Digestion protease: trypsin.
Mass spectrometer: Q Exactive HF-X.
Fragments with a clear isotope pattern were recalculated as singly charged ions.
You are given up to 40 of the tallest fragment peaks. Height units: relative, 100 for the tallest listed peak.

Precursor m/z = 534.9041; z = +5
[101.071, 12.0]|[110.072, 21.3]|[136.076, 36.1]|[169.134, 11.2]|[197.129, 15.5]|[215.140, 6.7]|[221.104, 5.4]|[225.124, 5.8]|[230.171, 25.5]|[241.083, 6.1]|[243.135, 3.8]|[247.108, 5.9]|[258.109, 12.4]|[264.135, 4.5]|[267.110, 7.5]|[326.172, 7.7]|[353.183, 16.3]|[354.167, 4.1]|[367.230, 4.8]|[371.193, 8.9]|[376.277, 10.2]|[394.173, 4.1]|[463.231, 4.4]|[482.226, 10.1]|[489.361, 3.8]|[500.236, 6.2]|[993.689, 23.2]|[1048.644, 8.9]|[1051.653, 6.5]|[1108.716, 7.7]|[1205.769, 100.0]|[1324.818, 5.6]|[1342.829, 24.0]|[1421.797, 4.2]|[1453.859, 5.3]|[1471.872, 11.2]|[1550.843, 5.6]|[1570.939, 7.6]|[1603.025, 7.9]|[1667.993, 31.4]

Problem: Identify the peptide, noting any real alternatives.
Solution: ELQELVQYPVEHPDK(tmt)FLK(tmt) 0.99

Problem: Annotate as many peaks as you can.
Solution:
- y1, 376.28
- y2, 489.36
- y4, 993.69
- y5, 1108.72
- y6, 1205.77
- y7, 1342.83
- y8, 1471.87
- y9, 1570.94
- y10, 1667.99
- b2, 243.14
- b3, 371.19
- b4, 500.24
- y7-H2O, 1324.82
- y8-H2O, 1453.86
- b2-H2O, 225.12
- b3-H2O, 353.18
- b3-NH3, 354.17
- b4-H2O, 482.23
- a2, 215.14
- internal PV-CO, 169.13
- internal PV, 197.13
- internal QE, 258.11
- internal EH, 267.11
- internal PVE, 326.17
- internal PVEH, 463.23
- immonium Q, 101.07
- immonium H, 110.07
- immonium Y, 136.08
- whole tag, 230.17

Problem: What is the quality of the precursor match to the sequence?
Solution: Error in ppm: +0.3 (calculated m/z 534.9040).

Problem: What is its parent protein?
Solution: Transitional endoplasmic reticulum ATPase (VCP, P55072), residues 488 to 505.

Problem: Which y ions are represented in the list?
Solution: y1, y2, y4, y5, y6, y7, y8, y9 and y10.